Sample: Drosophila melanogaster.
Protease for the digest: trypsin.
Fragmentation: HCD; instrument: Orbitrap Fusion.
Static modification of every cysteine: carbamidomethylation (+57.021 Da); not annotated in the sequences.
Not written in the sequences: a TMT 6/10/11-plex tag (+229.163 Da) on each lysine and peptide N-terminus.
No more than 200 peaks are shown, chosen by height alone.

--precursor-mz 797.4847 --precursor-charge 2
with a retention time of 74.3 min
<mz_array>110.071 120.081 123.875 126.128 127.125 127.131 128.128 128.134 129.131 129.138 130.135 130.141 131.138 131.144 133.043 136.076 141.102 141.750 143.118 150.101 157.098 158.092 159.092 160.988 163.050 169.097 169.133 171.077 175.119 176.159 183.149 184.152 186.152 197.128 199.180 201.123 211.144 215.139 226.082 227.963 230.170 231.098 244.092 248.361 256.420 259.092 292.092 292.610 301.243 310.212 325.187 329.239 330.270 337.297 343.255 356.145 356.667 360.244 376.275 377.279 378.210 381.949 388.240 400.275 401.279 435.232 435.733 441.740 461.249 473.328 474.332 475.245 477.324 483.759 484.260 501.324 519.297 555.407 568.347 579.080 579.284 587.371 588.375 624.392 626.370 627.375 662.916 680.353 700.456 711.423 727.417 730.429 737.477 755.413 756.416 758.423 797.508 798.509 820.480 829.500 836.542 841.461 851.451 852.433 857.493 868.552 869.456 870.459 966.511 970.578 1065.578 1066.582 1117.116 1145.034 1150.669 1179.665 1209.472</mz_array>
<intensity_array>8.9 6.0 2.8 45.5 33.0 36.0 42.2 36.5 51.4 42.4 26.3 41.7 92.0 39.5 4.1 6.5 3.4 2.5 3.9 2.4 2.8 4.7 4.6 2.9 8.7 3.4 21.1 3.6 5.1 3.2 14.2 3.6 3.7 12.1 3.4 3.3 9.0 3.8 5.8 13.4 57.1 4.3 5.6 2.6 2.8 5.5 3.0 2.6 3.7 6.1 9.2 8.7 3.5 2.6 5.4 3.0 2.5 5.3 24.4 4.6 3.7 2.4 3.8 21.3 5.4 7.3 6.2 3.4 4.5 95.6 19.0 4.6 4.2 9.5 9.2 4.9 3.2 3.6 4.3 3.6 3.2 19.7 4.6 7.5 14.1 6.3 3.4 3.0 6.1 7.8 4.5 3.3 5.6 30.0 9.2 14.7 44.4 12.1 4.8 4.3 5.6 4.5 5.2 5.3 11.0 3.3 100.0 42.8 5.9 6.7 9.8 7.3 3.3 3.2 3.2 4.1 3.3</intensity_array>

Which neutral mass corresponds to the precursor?
In daltons, 1592.955, from (m/z − 1.00728) × 2.

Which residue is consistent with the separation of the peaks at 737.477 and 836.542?
That is a gap of 99.065, so it matches valine (V) (residue mass 99.068).

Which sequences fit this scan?
GTLQEVIFTK - 0.99

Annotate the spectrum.
- y1, 376.275
- y2, 477.324
- y3, 624.392
- y4, 737.477
- y5, 836.542
- b2, 388.240
- b3, 501.324
- b5, 758.423
- b6, 857.493
- b7, 970.578
- a2, 360.244
- a3, 473.328
- a5, 730.429
- a6, 829.500
- immonium F, 120.081
- whole tag, 230.170
- tag reporter, 126.128
- tag reporter, 127.125
- tag reporter, 127.131
- tag reporter, 128.128
- tag reporter, 128.134
- tag reporter, 129.131
- tag reporter, 129.138
- tag reporter, 130.135
- tag reporter, 130.141
- tag reporter, 131.138
- tag reporter, 131.144
- y1 isotope, 377.279
- a3 isotope, 474.332

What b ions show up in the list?
b2, b3, b5, b6 and b7.